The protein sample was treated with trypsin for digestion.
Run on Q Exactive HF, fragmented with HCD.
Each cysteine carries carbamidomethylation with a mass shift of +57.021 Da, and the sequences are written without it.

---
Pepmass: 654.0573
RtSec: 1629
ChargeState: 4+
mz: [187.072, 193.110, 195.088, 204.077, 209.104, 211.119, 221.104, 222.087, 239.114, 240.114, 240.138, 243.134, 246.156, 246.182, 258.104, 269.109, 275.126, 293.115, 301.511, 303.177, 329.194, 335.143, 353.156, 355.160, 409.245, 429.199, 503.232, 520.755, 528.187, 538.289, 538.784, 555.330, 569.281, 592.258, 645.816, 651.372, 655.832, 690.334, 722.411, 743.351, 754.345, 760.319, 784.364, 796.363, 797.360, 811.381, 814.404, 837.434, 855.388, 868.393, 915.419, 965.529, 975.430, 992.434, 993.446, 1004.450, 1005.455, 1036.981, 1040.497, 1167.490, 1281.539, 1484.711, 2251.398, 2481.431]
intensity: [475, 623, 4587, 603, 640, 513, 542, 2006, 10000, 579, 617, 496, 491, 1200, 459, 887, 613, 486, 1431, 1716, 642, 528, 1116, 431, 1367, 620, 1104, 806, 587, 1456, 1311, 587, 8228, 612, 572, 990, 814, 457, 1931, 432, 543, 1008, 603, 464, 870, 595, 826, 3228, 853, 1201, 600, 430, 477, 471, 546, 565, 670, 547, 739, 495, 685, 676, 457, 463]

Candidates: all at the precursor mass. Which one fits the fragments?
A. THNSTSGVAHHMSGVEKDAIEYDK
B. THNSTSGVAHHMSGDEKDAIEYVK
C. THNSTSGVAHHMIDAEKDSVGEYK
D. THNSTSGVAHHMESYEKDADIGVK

Answer B: THNSTSGVAHHMSGDEKDAIEYVK. How many b and y ions match? 9 for A, 17 for B, 10 for C and 10 for D.

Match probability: 99%
Labelled peaks:
| m/z | ion |
|---|---|
| 187.072 | int(DA) |
| 209.104 | int(AH) |
| 211.119 | a2 |
| 221.104 | b2-H2O |
| 239.114 | b2 |
| 243.134 | int(IE) |
| 246.182 | y2 |
| 269.109 | int(HM) |
| 275.126 | int(HH) |
| 293.115 | int(EY) |
| 335.143 | b3-H2O |
| 353.156 | b3 |
| 409.245 | y3 |
| 429.199 | int(DAIE) |
| 538.289 | y4 |
| 538.784 | y9-H2O^2+ |
| 651.372 | y5 |
| 722.411 | y6 |
| 754.345 | y21^3+ |
| 760.319 | b15^2+ |
| 784.364 | b8 |
| 811.381 | y14^2+ |
| 837.434 | y7 |
| 855.388 | b9 |
| 915.419 | y16^2+ |
| 965.529 | y8 |
| 975.430 | b10-NH3 |
| 1036.981 | y19^2+ |
| 1484.711 | y13 |